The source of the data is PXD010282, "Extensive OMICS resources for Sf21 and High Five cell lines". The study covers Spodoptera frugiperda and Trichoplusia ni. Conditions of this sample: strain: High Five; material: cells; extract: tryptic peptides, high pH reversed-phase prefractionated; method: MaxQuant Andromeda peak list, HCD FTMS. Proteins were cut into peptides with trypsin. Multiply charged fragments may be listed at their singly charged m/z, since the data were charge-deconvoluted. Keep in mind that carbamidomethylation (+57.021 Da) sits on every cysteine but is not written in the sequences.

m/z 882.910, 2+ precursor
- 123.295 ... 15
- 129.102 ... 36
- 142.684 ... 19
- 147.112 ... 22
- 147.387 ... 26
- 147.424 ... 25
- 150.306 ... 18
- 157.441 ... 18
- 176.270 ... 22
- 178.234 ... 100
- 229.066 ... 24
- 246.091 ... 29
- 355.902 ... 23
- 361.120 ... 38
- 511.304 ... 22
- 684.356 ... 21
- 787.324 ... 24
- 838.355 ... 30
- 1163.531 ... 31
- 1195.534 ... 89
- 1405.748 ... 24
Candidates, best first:
1. NMDLKDDNIDDVMVK (90%)
Modified residues: none
Monoisotopic mass: 1763.8070 Da
Intensity explained: 27%
Cleavages seen: 4 of 14
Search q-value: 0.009
Protein match: RNA-binding protein NOB1 (LOC113493801, A0A7E5VH95)
Measured neutral mass: 1763.805 Da
What each peak is: y1-H2O = 129.102, y1 = 147.112, b2-NH3 = 229.066, b2 = 246.091, b3 = 361.120, y10 = 1163.531